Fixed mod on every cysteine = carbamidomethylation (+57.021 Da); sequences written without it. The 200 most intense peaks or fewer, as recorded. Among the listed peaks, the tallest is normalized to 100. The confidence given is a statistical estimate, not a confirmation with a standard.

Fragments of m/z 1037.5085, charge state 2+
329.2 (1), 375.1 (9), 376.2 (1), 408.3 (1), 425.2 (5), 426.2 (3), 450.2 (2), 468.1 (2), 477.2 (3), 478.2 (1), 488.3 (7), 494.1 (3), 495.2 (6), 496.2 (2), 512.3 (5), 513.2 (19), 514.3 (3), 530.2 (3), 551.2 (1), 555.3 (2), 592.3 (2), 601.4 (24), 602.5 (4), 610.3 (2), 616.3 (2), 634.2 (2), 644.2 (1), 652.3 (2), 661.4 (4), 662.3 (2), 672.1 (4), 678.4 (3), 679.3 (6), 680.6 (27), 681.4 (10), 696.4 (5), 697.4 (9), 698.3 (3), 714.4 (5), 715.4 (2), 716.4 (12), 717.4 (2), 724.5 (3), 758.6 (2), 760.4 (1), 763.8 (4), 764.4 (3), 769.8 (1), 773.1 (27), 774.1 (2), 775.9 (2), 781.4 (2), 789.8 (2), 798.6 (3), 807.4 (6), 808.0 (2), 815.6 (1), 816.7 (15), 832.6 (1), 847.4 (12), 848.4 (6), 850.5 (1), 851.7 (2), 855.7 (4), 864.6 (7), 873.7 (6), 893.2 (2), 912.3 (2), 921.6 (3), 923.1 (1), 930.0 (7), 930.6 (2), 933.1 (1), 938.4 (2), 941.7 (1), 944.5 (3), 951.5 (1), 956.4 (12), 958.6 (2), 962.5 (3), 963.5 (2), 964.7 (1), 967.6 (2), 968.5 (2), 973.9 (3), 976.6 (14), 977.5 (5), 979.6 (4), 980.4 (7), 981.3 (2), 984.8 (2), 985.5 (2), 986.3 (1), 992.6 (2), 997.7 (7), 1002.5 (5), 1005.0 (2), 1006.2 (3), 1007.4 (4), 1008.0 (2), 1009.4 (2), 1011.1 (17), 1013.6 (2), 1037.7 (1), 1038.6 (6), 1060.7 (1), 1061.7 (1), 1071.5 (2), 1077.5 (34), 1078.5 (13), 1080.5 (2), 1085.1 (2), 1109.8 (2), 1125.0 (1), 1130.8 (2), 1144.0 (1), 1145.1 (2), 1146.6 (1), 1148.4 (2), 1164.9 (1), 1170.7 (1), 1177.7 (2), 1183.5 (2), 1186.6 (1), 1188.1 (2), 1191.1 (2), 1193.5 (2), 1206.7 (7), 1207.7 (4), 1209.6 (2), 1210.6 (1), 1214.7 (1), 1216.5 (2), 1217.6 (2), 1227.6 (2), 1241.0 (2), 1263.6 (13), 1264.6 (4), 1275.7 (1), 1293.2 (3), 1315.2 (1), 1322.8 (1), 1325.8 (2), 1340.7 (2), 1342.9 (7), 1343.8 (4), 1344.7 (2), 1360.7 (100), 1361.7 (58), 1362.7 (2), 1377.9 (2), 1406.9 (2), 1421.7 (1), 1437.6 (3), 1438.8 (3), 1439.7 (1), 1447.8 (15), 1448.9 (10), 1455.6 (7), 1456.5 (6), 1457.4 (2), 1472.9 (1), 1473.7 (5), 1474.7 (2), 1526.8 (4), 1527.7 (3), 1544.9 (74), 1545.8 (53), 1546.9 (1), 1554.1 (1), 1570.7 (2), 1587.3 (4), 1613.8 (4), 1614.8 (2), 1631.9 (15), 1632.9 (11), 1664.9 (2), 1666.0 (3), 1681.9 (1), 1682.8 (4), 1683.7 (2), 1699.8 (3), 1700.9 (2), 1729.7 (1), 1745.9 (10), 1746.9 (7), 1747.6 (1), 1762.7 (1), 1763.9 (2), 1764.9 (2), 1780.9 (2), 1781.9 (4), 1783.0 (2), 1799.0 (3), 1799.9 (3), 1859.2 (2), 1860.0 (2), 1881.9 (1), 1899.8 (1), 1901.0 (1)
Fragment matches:
y3 +VTR: 375.1
y4 +L: 488.3
y5 +L: 601.4
y6 +D: 716.4
y7 +M: 847.4
y8 +E: 976.6
y9 +T: 1077.5
y10 +E: 1206.7
y11 +G: 1263.6
y12 +P: 1360.7
y12²⁺: 680.6
y13 +S: 1447.8
y14 +P: 1544.9
y14²⁺: 773.1
y15 +S: 1631.9
y15²⁺: 816.7
y16 +N: 1745.9
b5: 530.2
b7 +PS: 714.4
b12: 1227.6
b14 +MD: 1473.7
b16 +LL: 1699.8
b17 +V: 1799.0
y14-H2O: 1526.8
y15-H2O: 1613.8
b4-H2O: 425.2
b5-H2O: 512.3
b5-NH3: 513.2
b7-H2O: 696.4
b7-NH3: 697.4
b10-H2O: 979.6
b10-NH3: 980.4
b14-H2O: 1455.6
b16-NH3: 1682.8
b17-H2O: 1780.9
b17-NH3: 1781.9
y3 M+1: 376.2
b5-NH3 M+1: 514.3
y5 M+1: 602.5
b7 M+1: 715.4
y6 M+1: 717.4
y7 M+1: 848.4
y8 M+1: 977.5
b10-NH3 M+1: 981.3
y9 M+1: 1078.5
y10 M+1: 1207.7
y11 M+1: 1264.6
y12 M+1: 1361.7
y13 M+1: 1448.9
b14 M+1: 1474.7
y14 M+1: 1545.8
y15 M+1: 1632.9
b16-NH3 M+1: 1683.7
b16 M+1: 1700.9
y16 M+1: 1746.9
b17-NH3 M+1: 1783.0
b17 M+1: 1799.9
Best match: QSLNSPSPGETEMDLLVTR 99%
PTMs: none
Molecular formula: C86H144N24O33S
Calculated mass: 2073.0048 Da
Mass error: -1.2 ppm
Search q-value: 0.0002
Neutral mass: 2073.002 Da
Order not shown by the fragments: Q1-L3, T18-R19

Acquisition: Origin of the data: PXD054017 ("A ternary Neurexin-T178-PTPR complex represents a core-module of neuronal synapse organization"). The study's record names Mus musculus and Rattus norvegicus. Enzyme: trypsin. The technique used to fragment the peptides was CID. Fragments were measured at unit resolution, so match them within 0.5 m/z.